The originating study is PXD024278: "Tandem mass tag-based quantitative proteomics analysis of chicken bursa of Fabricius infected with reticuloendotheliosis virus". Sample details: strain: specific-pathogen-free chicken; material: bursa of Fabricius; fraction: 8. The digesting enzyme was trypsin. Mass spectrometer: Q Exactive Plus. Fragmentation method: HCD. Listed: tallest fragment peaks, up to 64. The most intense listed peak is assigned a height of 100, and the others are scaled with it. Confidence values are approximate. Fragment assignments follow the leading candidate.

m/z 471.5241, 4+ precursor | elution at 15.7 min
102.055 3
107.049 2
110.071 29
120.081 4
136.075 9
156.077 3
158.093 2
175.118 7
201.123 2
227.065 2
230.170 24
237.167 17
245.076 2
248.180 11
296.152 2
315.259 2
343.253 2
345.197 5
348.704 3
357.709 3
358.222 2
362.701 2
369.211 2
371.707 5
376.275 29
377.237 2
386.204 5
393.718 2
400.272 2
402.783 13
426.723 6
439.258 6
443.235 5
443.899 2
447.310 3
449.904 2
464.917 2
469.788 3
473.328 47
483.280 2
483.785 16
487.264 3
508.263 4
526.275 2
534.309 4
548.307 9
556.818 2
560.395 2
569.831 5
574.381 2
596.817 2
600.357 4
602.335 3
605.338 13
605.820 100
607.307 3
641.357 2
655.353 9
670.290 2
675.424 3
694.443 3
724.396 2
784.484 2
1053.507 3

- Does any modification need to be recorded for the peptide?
  Yes, specifically a TMT 6/10/11-plex tag on the N-terminus, a TMT 6/10/11-plex tag on K4 and a TMT 6/10/11-plex tag on K10.

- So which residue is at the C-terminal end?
  Lysine, symbol K.

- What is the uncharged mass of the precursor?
  That works out to 1882.067 Da: (m/z − 1.00728) × 4.

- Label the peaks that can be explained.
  [(376.275, "y1"), (473.328, "y2"), (237.167, "y2(2+)"), (574.381, "y3"), (345.197, "b1"), (508.263, "b2"), (483.785, "b4(2+)"), (548.307, "b5(2+)"), (605.820, "b6(2+)"), (655.353, "b7(2+)"), (596.817, "b6-18(2+)"), (201.123, "internal VT"), (227.065, "internal ED-18"), (245.076, "internal ED"), (602.335, "internal K[+229.1629]ED"), (102.055, "imm(E)"), (136.075, "imm(Y)"), (230.170, "intact tag")]

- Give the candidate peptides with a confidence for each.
  [+229.1629]-DYTK[+229.1629]EDVTPK[+229.1629]
Conf.: secure
Alternative assignments: none found

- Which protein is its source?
  Legumain (LGMN, A0A8V0YSF6), residues 102 to 111.

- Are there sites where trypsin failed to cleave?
  The enzyme failed to cut after K4, giving a count of 1.

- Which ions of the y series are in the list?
  y1, y2 and y3.